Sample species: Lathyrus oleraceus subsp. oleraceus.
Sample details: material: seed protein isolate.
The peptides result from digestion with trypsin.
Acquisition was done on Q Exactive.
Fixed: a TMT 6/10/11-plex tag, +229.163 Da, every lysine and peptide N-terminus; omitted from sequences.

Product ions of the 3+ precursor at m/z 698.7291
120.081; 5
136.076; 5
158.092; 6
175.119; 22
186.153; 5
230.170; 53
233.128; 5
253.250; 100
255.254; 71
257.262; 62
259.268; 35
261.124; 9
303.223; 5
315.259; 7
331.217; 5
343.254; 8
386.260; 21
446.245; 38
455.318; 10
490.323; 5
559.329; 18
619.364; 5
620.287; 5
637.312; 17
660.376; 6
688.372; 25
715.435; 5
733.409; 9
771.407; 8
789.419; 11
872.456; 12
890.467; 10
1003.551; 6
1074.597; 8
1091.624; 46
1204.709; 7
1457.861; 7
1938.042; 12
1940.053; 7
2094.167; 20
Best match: TDLETTLPKPYMAR
P(correct): 99%
Calculated mass: 2093.1597 Da
Mass error: +2.8 ppm
Bond coverage: 9 of 13
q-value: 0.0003
From protein: Peroxygenase (KIW84_063752, A0A9D4W9R0)
Protein positions: 27-40
Organism: Pisum sativum
Observed mass: 2093.165 Da
Order not fixed by the main ion series: P8-K9, P10-A13
Assigned peaks: 175.119 y1 | 637.312 y5 | 1091.624 y7 | 1204.709 y8 | 331.217 b1 | 446.245 b2 | 559.329 b3 | 688.372 b4 | 789.419 b5 | 890.467 b6 | 1003.551 b7 | 1457.861 b9 | 158.092 y1-17 | 620.287 y5-17 | 1074.597 y7-17 | 771.407 b5-18 | 872.456 b6-18 | 303.223 a1 | 660.376 a4 | 2094.167 parent | 715.435 int. PKPY | 136.076 imm. Y | 230.170 whole tag